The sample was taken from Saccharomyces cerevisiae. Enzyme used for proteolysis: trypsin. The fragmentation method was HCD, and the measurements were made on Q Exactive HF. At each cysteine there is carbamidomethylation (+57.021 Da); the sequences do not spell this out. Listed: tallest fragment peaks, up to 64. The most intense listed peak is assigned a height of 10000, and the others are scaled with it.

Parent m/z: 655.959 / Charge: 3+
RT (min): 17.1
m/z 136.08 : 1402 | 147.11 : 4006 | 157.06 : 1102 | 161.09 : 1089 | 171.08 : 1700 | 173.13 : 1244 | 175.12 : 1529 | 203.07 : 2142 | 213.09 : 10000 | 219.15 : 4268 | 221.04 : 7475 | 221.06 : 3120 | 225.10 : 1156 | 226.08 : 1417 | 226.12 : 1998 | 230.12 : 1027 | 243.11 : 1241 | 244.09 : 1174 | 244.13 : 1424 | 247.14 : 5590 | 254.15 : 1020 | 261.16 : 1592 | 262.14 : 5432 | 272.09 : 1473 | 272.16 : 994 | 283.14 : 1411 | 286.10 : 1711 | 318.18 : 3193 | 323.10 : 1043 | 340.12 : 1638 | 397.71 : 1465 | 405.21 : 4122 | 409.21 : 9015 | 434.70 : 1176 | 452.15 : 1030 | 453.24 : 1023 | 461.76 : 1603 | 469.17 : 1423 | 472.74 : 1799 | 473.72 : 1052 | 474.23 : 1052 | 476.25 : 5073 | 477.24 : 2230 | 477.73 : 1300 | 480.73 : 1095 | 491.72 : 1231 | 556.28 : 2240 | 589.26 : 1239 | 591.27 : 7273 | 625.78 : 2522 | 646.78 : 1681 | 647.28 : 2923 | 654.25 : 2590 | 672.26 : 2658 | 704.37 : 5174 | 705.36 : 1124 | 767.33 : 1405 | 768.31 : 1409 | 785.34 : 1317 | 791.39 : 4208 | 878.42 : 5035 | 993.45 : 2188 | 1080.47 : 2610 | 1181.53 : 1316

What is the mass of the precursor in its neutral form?
1964.855 Da, calculated as (m/z − 1.00728) × 3.

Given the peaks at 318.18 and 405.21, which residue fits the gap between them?
The gap amounts to 87.03; the matching residue is serine (S) at residue mass 87.03.

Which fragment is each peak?
y(1) +K 147.11
y(2) +N 261.16
y(3) +G 318.18
y(4) +S 405.21
y(5) +A 476.25
y(6) +D 591.27
y(8) +SL 791.39
y(9) +S 878.42
y(10) +D 993.45
y(11) +S 1080.47
y(12) +T 1181.53
b(2) +QN 243.11
b(6) 672.26
b(7) +L 785.34
y(2)-NH3 244.13
b(2)-H2O 225.10
b(2)-NH3 226.08
b(3)-NH3 340.12
b(4)-NH3 469.17
b(6)-H2O 654.25
b(7)-H2O 767.33
b(7)-NH3 768.31
internal SD 203.07
internal NE 244.09
internal GLT-H2O 254.15
internal GLT 272.16

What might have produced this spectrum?
QNNEEGLTSDSSLDASGNK (confidence 0.99)